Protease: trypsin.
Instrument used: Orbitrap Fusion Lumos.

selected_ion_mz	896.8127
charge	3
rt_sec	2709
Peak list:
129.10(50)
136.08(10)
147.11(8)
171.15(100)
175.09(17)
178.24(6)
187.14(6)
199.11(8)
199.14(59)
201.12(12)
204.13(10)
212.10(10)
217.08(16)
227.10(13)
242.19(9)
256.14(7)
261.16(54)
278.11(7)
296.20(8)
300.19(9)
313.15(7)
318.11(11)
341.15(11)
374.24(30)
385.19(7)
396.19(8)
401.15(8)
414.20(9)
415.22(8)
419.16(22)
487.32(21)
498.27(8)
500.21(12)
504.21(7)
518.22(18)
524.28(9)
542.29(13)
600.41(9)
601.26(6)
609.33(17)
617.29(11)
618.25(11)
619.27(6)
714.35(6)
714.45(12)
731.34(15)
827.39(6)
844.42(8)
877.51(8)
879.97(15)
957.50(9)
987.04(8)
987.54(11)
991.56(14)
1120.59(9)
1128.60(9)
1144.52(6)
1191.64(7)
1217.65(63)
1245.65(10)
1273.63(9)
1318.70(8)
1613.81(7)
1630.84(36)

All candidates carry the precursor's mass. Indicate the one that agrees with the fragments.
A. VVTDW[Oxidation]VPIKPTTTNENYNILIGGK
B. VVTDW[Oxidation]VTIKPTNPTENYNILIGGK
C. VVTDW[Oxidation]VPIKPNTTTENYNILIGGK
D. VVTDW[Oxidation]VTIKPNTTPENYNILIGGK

VVTDW[Oxidation]VTIKPNTTPENYNILIGGK, labeled D. The counts of b and y ions that match are 16 for A, 19 for B, 16 for C and 21 for D.

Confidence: fairly high, 90%
Annotation:
171.15,a2
1217.65,y11
199.14,b2
261.16,y3
129.10,y1-H2O
1630.84,y15
374.24,y4
419.16,int(TDW[Oxidation])
487.32,y5
518.22,int(VTDW[Oxidation])
609.33,y11++
217.08,int(TD)
731.34,int(PENYNI)
879.97,y16++
991.56,y9
227.10,int(PE)
201.12,int(VT)
714.45,y7
341.15,int(PEN)
318.11,int(DW[Oxidation])
987.54,y18++ 13C
618.25,int(PENYN)
617.29,b5
136.08,imm. Y
204.13,y2
1245.65,y22++
212.10,int(PN)
1128.60,y20-H2O++
600.41,y6
300.19,b3
414.20,int(PNTT)
1120.59,y10
242.19,int(IK)
147.11,y1
1318.70,y12
199.11,int(TP)
401.15,int(TDW[Oxidation]-H2O)
877.51,y8
987.04,y18++
415.22,b4
313.15,int(PNT)
278.11,int(NY)
1613.81,y15-NH3
504.21,int(PENY)